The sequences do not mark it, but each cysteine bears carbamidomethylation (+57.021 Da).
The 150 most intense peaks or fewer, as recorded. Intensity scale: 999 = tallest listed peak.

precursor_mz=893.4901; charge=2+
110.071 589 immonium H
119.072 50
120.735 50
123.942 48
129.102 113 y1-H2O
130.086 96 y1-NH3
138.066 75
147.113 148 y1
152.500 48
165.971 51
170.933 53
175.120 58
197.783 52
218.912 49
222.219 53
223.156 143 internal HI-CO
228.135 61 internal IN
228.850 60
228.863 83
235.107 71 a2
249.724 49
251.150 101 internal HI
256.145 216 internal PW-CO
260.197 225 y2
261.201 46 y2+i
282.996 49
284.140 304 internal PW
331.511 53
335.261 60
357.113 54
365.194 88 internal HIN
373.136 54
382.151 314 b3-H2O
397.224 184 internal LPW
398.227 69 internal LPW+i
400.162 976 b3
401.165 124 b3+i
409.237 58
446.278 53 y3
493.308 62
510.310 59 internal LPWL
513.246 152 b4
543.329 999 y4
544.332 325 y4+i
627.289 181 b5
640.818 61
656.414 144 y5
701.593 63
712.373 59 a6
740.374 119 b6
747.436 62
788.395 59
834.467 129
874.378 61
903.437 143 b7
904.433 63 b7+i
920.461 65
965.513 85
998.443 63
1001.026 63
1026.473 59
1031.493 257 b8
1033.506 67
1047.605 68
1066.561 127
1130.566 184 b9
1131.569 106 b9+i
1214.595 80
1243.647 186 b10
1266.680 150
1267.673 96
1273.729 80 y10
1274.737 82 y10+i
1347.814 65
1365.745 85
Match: DFHINLYQVLPWLK, probability 99%
Chemical formula: C88H128N20O20 | Calculated mass: 1784.9614 Da | Precursor mass error: +2.4 ppm | Measured neutral mass: 1784.966 Da | Residues whose order the peaks leave open: D1-H3
Likely co-fragmented peptide: LSTPTYGDLNHLVSLTMSGITTSLR, charge 3, m/z 893.13; its peaks: 175.120 -> y1, 747.436 -> y7, 834.467 -> y8, 965.513 -> y9, 1066.561 -> y10, 1266.680 -> y12, 1365.745 -> y13

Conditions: Digestion enzyme: trypsin. Measurements were performed with Q Exactive as the instrument.